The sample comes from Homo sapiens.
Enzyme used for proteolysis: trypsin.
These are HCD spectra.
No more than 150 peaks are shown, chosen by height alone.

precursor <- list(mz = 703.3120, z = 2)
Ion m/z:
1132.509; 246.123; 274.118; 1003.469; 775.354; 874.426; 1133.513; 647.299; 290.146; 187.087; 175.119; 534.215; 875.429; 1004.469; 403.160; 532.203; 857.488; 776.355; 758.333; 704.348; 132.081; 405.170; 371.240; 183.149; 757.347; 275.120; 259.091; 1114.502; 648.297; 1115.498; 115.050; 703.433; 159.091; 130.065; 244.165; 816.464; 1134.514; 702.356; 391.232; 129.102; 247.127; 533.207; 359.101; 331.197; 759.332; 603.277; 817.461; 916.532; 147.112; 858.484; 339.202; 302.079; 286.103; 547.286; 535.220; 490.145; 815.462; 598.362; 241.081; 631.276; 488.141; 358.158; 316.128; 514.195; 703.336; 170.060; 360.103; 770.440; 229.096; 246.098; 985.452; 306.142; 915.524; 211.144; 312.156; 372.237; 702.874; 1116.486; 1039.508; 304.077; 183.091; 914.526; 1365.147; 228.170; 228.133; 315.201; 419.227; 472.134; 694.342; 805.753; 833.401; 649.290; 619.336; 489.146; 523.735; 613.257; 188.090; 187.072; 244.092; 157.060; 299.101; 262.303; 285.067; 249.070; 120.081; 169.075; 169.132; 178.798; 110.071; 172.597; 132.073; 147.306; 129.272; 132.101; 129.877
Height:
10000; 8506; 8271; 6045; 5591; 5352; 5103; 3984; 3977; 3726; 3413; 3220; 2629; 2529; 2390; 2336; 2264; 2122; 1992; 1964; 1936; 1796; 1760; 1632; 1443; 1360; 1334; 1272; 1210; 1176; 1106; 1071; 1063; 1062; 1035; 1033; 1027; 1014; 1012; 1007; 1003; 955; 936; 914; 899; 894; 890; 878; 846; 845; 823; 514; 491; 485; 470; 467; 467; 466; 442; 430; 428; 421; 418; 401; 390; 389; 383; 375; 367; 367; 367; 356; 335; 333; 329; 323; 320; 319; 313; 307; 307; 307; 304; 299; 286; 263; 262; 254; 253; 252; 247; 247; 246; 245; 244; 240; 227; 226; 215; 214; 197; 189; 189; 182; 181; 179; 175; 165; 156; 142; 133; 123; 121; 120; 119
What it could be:
1. SWEEVQLEDDR | near certain, 99%
Formula: C59H88N16O24
Theoretical neutral mass: 1404.6157 Da
Mass error: -4.5 ppm
Intensity explained: 70%
Cleavages seen: 9 of 10
Neutral mass: 1404.609 Da
Residues the ladder does not order: S1-W2
Assignments:
ion	m/z
imm. W	159.09
y1	175.12
internal VQ	228.13
internal EE-H2O	241.08
a2	246.12
a2 iso1	247.13
internal EE	259.09
b2	274.12
b2 iso1	275.12
y2	290.15
internal WE	316.13
internal EEV	358.16
internal EDD	360.10
b3	403.16
y3	405.17
b4-H2O	514.20
b4	532.20
b4 iso1	533.21
y4	534.22
y4 iso1	535.22
a5	603.28
b5-H2O	613.26
b5	631.28
y5	647.30
y5 iso1	648.30
y6-H2O	757.35
y6-NH3	758.33
y6-NH3 iso1	759.33
y6	775.35
y6 iso1	776.36
y7	874.43
y7 iso1	875.43
y8-H2O	985.45
y8	1003.47
y8 iso1	1004.47
y9-H2O	1114.50
y9-H2O iso1	1115.50
b9	1116.49
y9	1132.51
y9 iso1	1133.51
y9 iso2	1134.51